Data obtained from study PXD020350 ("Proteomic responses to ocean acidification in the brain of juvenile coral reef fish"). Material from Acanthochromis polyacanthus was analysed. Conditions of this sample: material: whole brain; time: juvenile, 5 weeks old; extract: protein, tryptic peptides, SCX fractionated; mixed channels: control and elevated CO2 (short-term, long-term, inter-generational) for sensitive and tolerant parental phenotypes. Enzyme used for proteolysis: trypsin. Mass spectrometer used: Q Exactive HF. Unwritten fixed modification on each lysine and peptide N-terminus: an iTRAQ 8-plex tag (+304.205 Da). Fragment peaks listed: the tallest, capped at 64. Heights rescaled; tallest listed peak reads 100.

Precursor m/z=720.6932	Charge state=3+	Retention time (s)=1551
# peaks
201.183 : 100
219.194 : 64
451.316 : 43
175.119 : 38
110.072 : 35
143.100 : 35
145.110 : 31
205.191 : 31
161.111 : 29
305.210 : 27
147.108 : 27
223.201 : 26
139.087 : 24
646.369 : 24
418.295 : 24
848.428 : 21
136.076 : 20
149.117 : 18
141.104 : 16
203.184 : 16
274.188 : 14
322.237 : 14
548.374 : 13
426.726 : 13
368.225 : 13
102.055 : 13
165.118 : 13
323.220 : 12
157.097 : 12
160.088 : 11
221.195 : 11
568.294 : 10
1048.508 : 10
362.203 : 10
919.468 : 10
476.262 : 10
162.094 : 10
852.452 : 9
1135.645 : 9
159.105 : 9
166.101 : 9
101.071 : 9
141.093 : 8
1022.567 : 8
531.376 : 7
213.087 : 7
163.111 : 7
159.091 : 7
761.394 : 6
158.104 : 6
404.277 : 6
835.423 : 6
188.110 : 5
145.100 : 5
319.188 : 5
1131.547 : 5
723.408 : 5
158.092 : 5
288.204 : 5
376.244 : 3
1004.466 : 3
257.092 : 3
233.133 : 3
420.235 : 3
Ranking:
1) RFDEIM[Oxidation]EASDGIMVAR [high]
Elemental formula: C84[13C]7H150N25[15N]O30S2
Explained intensity: 21%
Backbone bonds with an ion: 9 of 15
Fragment matches: immonium E 102.055, y1-NH3 158.092, y1 175.119, cleaved tag 305.210, b3²⁺ 362.203, b4²⁺ 426.726, y4 476.262, y6 646.369, b3 723.408, y7 761.394, b4-NH3 835.423, y8 848.428, b4 852.452, y9 919.468, y10 1048.508, y11-CH4SO 1131.547